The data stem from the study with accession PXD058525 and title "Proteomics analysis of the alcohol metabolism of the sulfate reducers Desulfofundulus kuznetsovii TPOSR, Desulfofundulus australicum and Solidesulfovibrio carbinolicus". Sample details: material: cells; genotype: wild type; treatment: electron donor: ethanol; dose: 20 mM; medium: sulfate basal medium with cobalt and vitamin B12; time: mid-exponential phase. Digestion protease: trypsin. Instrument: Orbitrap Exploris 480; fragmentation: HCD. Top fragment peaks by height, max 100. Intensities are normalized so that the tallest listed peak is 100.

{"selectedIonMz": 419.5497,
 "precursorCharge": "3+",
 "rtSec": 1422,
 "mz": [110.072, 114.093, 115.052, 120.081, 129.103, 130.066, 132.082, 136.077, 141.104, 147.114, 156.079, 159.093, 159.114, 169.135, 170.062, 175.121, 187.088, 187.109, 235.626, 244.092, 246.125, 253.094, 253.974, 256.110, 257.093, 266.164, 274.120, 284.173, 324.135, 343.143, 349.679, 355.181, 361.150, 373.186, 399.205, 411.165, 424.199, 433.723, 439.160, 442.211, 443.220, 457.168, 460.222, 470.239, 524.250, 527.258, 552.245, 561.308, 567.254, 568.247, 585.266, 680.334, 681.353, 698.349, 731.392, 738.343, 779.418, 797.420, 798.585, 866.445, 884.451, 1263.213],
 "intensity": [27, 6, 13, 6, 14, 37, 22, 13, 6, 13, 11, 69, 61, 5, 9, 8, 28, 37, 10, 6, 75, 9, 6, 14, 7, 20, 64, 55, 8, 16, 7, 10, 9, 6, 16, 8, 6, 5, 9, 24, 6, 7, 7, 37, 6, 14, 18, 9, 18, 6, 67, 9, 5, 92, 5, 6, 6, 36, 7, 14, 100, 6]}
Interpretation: VSWSVLDADHK
Certainty: secure
Could also be: -
PTMs: none
Precursor error: +6.0 ppm
Explained intensity: 78%
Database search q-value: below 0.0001
Protein: ABC-type transport auxiliary lipoprotein component domain-containing protein (C3Y92_05465, A0A4P6HZA6)
Residues: 148-158
Observed mass: 1255.627 Da
Assignments: H immonium = 110.07, y1-H2O = 129.10, y1 = 147.11, W immonium = 159.09, a2 = 159.11, b2 = 187.11, y4²⁺ = 235.63, int. SW-CO = 246.13, int. DH = 253.09, int. SW-H2O = 256.11, y2-H2O = 266.16, int. SW = 274.12, y2 = 284.17, int. SWS-H2O = 343.14, y6²⁺ = 349.68, b3-H2O = 355.18, int. SWS = 361.15, b3 = 373.19, y3 = 399.21, y8-H2O²⁺ = 433.72, int. DADH = 439.16, b4-H2O = 442.21, b4 = 460.22, y4 = 470.24, y9-NH3²⁺ = 527.26, y5-H2O = 567.25, y5-NH3 = 568.25, y5 = 585.27, y6-H2O = 680.33, y6 = 698.35, y7-H2O = 779.42, y7 = 797.42, y8-H2O = 866.45, y8 = 884.45